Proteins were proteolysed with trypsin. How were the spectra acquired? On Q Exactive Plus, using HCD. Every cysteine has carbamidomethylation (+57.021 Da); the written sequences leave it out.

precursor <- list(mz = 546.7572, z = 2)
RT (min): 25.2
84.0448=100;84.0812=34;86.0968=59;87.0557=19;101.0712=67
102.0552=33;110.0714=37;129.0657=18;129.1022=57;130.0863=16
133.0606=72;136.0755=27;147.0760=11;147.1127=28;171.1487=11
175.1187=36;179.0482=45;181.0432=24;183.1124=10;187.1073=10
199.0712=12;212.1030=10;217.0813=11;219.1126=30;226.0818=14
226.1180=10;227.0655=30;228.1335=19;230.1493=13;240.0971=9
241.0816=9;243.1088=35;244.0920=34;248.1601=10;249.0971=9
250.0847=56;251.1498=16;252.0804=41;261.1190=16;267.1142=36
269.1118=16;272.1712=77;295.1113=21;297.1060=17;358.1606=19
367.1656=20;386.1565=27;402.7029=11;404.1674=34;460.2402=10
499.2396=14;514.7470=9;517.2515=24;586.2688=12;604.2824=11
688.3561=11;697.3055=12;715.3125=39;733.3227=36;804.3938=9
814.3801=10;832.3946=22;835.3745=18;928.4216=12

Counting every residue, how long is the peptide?
The peptide has 9 residues.

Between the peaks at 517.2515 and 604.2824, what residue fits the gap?
The match is serine (S): gap 87.0309, residue mass 87.0320.

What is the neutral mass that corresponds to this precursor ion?
Using (m/z − 1.00728) × 2, the mass is 1091.500 Da.

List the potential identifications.
EHHLSEVQN
Chance of being right: 0.99

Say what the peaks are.
y_1 +N 133.06, y_2 +Q 261.12, b_3 +EHH 404.17, b_4 +L 517.25, b_5 +S 604.28, b_6 +E 733.32, b_6^2 367.17, b_7 +V 832.39, y_2-H2O 243.11, y_2-NH3 244.09, b_2-H2O 249.10, b_3-H2O 386.16, b_4-H2O 499.24, b_5-H2O 586.27, b_6-H2O 715.31, b_6-H2O^2 358.16, b_7-H2O 814.38, a_1 102.06, a_7 804.39, E-H2O immonium 84.04, L/I immonium 86.10, N immonium 87.06, Q immonium 101.07, H immonium 110.07

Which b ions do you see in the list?
b3, b4, b5, b6 and b7.

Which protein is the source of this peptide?
Isocitrate dehydrogenase [NAD] subunit, mitochondrial (Idh3b, Q91VA7), residues 81 to 89.